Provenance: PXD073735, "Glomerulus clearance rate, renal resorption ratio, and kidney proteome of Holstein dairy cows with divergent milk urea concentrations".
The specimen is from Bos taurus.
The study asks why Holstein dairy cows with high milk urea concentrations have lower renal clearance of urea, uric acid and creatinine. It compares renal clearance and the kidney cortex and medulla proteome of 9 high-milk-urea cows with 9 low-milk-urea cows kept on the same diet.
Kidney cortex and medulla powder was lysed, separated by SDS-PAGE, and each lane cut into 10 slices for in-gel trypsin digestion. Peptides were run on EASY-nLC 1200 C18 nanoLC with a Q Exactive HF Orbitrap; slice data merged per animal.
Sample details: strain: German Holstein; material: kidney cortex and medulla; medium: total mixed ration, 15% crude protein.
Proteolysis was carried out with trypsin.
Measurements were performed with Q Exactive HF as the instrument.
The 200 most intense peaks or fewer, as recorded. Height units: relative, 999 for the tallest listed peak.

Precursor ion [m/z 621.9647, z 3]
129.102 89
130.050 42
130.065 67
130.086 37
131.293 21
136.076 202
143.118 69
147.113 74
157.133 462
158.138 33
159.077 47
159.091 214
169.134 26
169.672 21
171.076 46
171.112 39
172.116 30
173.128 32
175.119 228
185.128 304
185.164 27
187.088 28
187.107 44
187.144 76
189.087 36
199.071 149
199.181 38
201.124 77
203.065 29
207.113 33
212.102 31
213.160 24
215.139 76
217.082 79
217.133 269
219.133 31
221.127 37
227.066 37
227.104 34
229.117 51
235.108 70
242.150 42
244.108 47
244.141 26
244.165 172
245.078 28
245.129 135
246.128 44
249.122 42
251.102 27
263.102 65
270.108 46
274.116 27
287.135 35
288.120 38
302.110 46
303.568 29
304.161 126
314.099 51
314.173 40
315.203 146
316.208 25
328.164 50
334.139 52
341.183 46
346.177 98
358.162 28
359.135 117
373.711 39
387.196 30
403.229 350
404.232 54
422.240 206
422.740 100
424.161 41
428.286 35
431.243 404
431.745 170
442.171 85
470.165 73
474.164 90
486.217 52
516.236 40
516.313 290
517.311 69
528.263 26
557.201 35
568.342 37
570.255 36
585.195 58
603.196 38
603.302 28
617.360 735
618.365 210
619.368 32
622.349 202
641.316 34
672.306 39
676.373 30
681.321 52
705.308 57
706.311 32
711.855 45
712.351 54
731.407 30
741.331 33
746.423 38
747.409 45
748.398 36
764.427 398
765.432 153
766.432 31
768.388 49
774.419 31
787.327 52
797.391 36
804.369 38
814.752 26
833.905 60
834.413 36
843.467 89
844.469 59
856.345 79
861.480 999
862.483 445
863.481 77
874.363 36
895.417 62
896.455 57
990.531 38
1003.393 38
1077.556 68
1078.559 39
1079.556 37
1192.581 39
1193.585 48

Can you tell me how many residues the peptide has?
It contains 16 residues.

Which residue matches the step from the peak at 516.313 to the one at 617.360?
Here the gap is 101.047, a match for threonine (T) with its residue mass of 101.048.

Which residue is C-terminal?
Arginine, R.

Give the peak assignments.
175.119  y1
304.161  y2
403.229  y3
516.313  y4
617.360  y5
764.427  y6
861.480  y7
431.243  y7^2+
990.531  y8
1077.556  y9
1192.581  y10
185.128  b2
314.173  b3
486.217  b5
672.306  b6
787.327  b7
874.363  b8
1003.393  b9
287.135  y2-17
746.423  y6-18
747.409  y6-17
373.711  y6-18^2+
843.467  y7-18
422.240  y7-18^2+
681.321  y11-17^2+
856.345  b8-18
157.133  a2
185.164  internal LV-28
187.144  internal TL-28
189.087  internal SE-28
199.071  internal SE-18
201.124  internal VE-28
203.065  internal DS
213.160  internal LV
215.139  internal TL
217.082  internal SE
217.133  internal PF-28
221.127  internal FT-28
227.066  internal ED-18
227.104  internal EP
229.117  internal VE
244.108  internal GW
245.078  internal ED
245.129  internal PF
249.122  internal FT
328.164  internal PFT-18
346.177  internal PFT
358.162  internal LED
359.135  internal DGW
474.164  internal DGWD
159.091  imm. W
158.138  a2 isotope
404.232  y3 isotope
422.740  y7-18^2+ isotope
431.745  y7^2+ isotope
618.365  y5 isotope
619.368  y5 2nd isotope
765.432  y6 isotope
766.432  y6 2nd isotope
844.469  y7-18 isotope
862.483  y7 isotope
863.481  y7 2nd isotope
1078.559  y9 isotope
1079.556  y9 2nd isotope
1193.585  y10 isotope

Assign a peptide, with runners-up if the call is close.
ALEDGWDSEPFTLVER (99%)

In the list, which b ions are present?
b2, b3, b5, b6, b7, b8 and b9.

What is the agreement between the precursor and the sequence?
The computed m/z is 621.9635; the error is therefore +1.9 ppm.

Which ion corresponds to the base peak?
Peak m/z 861.480 -> y7: the last 7 residues (PFTLVER), charge 1+.